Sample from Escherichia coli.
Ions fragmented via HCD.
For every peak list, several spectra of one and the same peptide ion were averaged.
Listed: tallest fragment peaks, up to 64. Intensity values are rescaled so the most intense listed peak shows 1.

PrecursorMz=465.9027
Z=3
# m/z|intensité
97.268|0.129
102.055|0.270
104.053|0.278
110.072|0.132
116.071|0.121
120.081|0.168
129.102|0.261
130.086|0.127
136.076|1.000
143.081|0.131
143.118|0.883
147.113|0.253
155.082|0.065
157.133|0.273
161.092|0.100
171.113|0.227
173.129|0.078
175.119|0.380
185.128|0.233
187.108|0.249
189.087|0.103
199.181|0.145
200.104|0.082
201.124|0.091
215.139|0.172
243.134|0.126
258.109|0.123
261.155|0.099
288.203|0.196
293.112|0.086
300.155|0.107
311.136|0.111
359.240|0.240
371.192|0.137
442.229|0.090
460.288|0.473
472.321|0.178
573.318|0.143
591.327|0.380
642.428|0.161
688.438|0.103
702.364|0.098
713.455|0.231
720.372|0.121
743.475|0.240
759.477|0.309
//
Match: LEQAAYEMTALR [near certain, 99%]
Mods: none | Elemental formula: C60H98N16O20S | Protein match: Probable protein adenylyltransferase Fic (fic, P20605) | Location: 32-43 | Organism: Escherichia coli
Fragment matches: y1+ = 175.119 | y2+ = 288.203 | y3+ = 359.240 | y4+ = 460.288 | y5+ = 591.327 | y6+ = 720.372 | b2+ = 243.134 | b3+ = 371.192 | b4+ = 442.229 | y5-H2O+ = 573.318 | y6-H2O+ = 702.364 | a2+ = 215.139 | imm E = 102.055 | imm M = 104.053 | imm Y = 136.076